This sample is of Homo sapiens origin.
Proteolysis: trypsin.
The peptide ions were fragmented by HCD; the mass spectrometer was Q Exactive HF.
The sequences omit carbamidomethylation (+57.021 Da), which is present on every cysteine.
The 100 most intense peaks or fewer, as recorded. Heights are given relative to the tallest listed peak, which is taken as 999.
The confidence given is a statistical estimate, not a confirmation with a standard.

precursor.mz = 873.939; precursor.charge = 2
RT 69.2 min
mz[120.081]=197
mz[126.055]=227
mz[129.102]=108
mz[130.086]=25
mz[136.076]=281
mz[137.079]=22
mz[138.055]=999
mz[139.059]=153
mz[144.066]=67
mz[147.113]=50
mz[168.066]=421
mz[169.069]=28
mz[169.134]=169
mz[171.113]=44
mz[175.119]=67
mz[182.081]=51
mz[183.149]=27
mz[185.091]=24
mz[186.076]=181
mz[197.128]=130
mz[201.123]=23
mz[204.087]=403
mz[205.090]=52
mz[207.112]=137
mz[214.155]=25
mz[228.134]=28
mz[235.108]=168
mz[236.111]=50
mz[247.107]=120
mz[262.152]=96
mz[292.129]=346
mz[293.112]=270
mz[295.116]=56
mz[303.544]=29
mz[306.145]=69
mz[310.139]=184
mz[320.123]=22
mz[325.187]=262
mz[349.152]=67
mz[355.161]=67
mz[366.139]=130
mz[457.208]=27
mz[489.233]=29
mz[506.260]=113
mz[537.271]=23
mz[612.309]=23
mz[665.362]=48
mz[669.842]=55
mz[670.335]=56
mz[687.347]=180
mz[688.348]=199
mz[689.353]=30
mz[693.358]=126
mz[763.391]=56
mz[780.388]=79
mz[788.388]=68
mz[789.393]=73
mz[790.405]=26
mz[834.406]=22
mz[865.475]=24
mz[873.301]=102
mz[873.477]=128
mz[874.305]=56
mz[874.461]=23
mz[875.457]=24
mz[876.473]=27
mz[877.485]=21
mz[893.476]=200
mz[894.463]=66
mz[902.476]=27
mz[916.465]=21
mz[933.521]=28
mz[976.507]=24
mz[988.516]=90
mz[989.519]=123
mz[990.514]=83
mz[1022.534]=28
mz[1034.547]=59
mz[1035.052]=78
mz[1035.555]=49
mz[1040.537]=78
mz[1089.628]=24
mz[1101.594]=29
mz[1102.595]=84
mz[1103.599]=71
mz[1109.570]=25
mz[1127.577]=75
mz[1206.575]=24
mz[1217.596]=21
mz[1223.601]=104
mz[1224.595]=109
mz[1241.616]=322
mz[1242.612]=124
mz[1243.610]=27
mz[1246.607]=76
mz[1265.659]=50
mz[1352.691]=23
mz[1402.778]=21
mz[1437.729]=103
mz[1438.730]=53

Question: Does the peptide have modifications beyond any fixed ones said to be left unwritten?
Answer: Negative.

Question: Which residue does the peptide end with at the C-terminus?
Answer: Tyrosine, symbol Y.

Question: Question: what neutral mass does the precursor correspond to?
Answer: 1745.863 Da, obtained as 2 × (m/z − 1.00728).

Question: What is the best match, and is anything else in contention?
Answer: KASYSGVSLFSNPVQY, probability 99%

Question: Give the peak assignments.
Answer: 120.081: imm. F; 136.076: imm. Y; 137.079: imm. Y iso1; 182.081: y(1); 292.129: y(2)-H2O; 293.112: y(2)-NH3; 310.139: y(2); 325.187: internal PVQ; 349.152: internal FSN; 489.233: y(4)-NH3; 506.260: y(4); 537.271: b(5); 612.309: b(12)-H2O++; 665.362: a(7); 669.842: b(13)++; 693.358: b(7); 780.388: b(8); 865.475: a(9); 893.476: b(9); 1022.534: b(10)-H2O; 1040.537: b(10); 1109.570: b(11)-H2O; 1127.577: b(11); 1223.601: b(12)-H2O; 1224.595: b(12)-NH3; 1241.616: b(12); 1242.612: b(12) iso1; 1243.610: b(12) iso2; 1437.729: b(14); 1438.730: b(14) iso1